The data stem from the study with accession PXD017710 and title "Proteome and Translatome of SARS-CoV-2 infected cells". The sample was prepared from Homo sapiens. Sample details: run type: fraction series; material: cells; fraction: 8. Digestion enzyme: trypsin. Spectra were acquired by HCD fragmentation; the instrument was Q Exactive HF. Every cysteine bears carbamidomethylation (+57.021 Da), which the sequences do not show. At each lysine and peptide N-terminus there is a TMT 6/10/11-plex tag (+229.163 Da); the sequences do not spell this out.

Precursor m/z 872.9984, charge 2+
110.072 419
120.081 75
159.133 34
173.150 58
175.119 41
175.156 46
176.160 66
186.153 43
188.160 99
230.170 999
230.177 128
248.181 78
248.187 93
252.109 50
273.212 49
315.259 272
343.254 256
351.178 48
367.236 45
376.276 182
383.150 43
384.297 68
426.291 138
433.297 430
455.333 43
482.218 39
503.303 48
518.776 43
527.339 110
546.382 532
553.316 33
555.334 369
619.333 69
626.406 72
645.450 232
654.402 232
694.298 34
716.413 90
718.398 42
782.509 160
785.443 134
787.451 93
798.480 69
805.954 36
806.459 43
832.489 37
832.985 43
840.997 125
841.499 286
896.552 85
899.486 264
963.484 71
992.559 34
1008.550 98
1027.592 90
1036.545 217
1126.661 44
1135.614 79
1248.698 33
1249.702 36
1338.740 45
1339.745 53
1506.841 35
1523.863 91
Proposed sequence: LM(ox)EVMNHVLGK (confident)
Modifications: oxidation on M2
Molecular formula: C71[13C]8H135N17[15N]2O20S2
Calculated monoisotopic mass: 1743.9781 Da
Error: +2.4 ppm
Explained intensity: 71%
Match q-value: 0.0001
Order taken from the database: M2-E3
Matched peaks: y1 = 376.276, y2 = 433.297, y3 = 546.382, y4 = 645.450, y5 = 782.509, y6 = 896.552, y7 = 1027.592, y8 = 1126.661, b1 = 343.254, b3 = 619.333, b4 = 718.398, b6 = 963.484, y10-CH4SO = 1338.740, b2-CH4SO = 426.291, b3-CH4SO = 555.334, b4-CH4SO = 654.402, b5-CH4SO = 785.443, b6-CH4SO = 899.486, b7-CH4SO = 1036.545, b8-CH4SO = 1135.614, b9-CH4SO = 1248.698, a1 = 315.259, precursor-CH4SO^2+ = 840.997, int NHV = 351.178, int MNH = 383.150, int VMNH = 482.218, immonium H = 110.072, tag ion = 230.170, b9-CH4SO iso1 = 1249.702, y10-CH4SO iso1 = 1339.745